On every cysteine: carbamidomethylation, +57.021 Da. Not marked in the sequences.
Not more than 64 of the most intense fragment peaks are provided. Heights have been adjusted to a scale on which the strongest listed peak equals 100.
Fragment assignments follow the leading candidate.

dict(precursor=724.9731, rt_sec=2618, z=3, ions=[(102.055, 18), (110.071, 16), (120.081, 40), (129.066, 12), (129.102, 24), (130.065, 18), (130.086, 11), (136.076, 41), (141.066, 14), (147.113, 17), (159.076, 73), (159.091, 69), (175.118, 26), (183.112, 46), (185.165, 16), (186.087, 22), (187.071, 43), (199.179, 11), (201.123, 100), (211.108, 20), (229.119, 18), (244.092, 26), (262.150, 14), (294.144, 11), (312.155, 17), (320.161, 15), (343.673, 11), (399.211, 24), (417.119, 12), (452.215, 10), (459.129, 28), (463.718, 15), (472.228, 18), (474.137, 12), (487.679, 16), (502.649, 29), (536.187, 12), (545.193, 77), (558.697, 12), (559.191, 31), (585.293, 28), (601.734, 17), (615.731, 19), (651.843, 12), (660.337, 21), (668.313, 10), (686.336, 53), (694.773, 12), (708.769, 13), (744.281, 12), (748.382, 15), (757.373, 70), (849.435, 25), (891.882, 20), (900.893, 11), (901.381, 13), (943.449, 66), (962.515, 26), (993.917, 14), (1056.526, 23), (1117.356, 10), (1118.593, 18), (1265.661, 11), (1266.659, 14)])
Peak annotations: imm. E = 102.055; imm. H = 110.071; int. AG = 129.066; imm. Y = 136.076; a2 = 159.076; imm. W = 159.091; y1 = 175.118; b2 = 187.071; b3 = 244.092; y2 = 262.150; y5++ = 343.673; y3 = 399.211; y7-NH3++ = 463.718; y7++ = 472.228; y4 = 585.293; y5 = 686.336; y6 = 757.373; y15-H2O++ = 891.882; y15++ = 900.893; y7 = 943.449; y17++ = 993.917; y8 = 1056.526; b11 = 1117.356
Possible sequences:
- DAGESGYDNGIIWATWHSR with a calcium ion in place of two protons (+37.947 Da); the site is not settled - 0.90
Measured neutral mass: 2171.897 Da

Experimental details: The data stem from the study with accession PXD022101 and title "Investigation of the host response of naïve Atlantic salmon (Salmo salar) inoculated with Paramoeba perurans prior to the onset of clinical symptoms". The sample was taken from Salmo salar. Experimental condition: material: blood serum. Digestion was done with trypsin. Mass spectrometer: Q Exactive. Fragmentation method: HCD.